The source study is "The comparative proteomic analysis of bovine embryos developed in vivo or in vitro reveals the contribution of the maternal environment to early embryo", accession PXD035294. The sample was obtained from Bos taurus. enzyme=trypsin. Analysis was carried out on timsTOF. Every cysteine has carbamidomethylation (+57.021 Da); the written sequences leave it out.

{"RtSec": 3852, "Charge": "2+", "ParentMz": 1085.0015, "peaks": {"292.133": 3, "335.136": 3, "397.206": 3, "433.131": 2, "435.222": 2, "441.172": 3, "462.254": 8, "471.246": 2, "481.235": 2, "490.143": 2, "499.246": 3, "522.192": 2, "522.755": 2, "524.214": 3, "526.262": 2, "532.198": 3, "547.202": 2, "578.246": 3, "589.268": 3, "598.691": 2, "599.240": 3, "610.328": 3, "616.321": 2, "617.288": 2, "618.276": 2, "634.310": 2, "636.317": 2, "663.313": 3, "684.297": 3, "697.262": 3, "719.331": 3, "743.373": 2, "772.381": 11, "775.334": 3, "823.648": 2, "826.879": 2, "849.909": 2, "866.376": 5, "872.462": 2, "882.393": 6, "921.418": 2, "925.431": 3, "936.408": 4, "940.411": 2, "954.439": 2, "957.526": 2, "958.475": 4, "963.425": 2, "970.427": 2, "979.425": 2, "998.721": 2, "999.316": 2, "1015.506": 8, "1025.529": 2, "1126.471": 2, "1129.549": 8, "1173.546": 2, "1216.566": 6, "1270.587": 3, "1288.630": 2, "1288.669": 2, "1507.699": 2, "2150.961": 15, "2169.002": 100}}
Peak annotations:
2169.002,precursor
772.381,y6
462.254,y4
1015.506,y9
1129.549,y10
882.393,b8
1216.566,y11
936.408,b9-NH3
958.475,y8
719.331,b7
499.246,b5
1270.587,y12-NH3
441.172,internal GYGY
826.879,y15-H2O++
481.235,b5-H2O
1507.699,y14
921.418,y17++
970.427,y18-NH3++
Likeliest peptide: IVDNGYGYASNGSVYFDTVK, almost certain, 99%
Formula: C98H141N23O33; Precursor mass error: -8.2 ppm; Intensity explained: 60%; Source protein: Cysteine--tRNA ligase, cytoplasmic (CARS1, A0AAF6DLF4); Protein positions: 350-369; Measured neutral mass: 2167.988 Da; Residues whose order the peaks leave open: I1-D3, N4-G5, S13-V14, Y15-F16, D17-K20